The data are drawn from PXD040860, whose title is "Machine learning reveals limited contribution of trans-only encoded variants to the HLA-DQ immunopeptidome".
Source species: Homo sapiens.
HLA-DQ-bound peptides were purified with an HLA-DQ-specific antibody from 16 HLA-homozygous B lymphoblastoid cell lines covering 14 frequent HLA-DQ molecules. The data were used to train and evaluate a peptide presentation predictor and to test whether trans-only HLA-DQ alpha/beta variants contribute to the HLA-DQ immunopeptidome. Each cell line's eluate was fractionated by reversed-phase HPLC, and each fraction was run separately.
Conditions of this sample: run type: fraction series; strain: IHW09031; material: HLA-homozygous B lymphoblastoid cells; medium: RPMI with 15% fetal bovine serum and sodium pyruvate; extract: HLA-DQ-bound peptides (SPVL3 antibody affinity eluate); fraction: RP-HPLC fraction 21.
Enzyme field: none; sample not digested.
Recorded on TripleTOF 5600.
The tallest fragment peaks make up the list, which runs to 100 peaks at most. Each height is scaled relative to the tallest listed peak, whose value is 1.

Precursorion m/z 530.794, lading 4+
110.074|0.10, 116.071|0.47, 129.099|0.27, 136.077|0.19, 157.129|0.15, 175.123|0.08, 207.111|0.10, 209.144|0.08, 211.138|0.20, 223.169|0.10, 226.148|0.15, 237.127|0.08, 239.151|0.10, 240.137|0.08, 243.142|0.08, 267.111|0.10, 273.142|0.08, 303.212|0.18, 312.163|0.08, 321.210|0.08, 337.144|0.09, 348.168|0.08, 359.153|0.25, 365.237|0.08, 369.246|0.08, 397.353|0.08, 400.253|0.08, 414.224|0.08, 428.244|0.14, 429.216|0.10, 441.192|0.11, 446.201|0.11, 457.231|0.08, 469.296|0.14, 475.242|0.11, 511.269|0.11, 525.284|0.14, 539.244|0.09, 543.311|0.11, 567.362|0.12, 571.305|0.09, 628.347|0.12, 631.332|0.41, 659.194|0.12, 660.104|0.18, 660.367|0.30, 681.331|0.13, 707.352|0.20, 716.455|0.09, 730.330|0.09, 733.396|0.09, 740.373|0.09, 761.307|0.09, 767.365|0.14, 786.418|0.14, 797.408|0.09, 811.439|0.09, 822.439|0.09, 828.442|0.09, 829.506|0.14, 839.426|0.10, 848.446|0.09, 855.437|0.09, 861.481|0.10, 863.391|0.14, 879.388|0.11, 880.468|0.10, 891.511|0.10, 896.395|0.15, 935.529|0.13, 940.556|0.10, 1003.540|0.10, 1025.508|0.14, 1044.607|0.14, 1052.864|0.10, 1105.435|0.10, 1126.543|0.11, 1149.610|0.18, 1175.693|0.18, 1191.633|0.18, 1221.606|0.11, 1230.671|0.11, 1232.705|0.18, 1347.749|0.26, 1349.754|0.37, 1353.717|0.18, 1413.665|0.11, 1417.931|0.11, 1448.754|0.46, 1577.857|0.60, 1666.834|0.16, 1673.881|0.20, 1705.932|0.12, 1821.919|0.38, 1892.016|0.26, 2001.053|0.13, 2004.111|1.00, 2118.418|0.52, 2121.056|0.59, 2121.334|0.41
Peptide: KPLLEKSHCIAEVEKDAIP, 90%
PTMs: none | Elemental formula: C94H158N24O29S | Calculated mass: 2119.1347 Da | Share of listed intensity explained: 22% | From protein: Albumin (ALB, P02769) | Protein positions: 304-322 | Residues the ladder does not order: K1-P2, L3-I10, A11-E12, D16-A17
Identified fragments: 110.07 imm. H; 116.07 y_1; 226.15 b_2; 428.24 KDAI internal; 441.19 SHCI internal; 525.28 y_5-H2O; 543.31 y_5; 631.33 b_17^3+; 1149.61 b_10; 1349.75 b_12; 1448.75 b_13; 1577.86 b_14; 1705.93 b_15; 1892.02 b_17